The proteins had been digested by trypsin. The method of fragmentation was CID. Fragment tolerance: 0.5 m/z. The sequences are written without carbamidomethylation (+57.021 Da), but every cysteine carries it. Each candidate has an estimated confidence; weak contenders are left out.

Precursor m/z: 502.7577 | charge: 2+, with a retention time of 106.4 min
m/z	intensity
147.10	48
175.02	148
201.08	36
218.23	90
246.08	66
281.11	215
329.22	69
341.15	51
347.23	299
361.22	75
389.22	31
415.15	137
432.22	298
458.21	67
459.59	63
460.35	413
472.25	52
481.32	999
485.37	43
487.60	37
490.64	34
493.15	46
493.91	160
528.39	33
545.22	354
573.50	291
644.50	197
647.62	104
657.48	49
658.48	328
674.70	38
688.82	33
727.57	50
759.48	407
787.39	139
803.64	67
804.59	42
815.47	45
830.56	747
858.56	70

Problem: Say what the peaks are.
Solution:
y2	218.23
y3	347.23
y4	460.35
y5	573.50
y6	644.50
y7	759.48
y8	830.56
b1	175.02
b2	246.08
b3	361.22
b4	432.22
b5	545.22
b6	658.48
b7	787.39
b8	858.56
y3-H2O	329.22
precursor-H2O(2+)	493.91

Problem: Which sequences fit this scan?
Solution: [+43.0058]-MADAILEAK (0.90)

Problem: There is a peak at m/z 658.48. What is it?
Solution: m/z 658.48 corresponds to b6, i.e. the first 6 residues (MADAIL), charge 1+.

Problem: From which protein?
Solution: Small ribosomal subunit protein uS2 (rpsB, P21464), residues 217 to 225.